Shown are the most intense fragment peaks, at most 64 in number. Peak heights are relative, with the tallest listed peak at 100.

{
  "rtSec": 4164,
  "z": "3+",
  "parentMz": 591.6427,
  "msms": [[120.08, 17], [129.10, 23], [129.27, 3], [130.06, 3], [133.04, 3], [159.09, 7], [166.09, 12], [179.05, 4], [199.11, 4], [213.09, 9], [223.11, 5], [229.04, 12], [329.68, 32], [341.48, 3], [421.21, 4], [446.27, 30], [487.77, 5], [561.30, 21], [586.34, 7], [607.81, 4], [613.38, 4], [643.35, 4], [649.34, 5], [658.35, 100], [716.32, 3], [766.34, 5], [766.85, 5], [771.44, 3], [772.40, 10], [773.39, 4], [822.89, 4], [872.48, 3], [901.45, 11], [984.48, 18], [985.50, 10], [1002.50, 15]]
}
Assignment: KITGWGEETLPDGRTL - 99%
Error: -2.4 ppm
Bond coverage: 8 of 15
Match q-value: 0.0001
From protein: Tubulointerstitial nephritis antigen-like (TINAGL1, Q9GZM7)
Location: 403-418
Neutral mass: 1771.906 Da
Peak identities: y4 at 446.27; y5 at 561.30; y6 at 658.35; y6++ at 329.68; y7 at 771.44; y8 at 872.48; b5 at 586.34; b6 at 643.35; b7 at 772.40; b8 at 901.45; b9 at 1002.50; b9-H2O at 984.48; PD internal at 213.09; imm W at 159.09

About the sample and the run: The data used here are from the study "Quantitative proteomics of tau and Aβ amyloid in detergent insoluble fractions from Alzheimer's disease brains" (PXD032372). The biological source of the sample is Homo sapiens. Sample details: material: frontal cortex; clinical group: Alzheimer's disease. Enzyme used for proteolysis: Lys-N. Run on Orbitrap Eclipse, fragmented with HCD.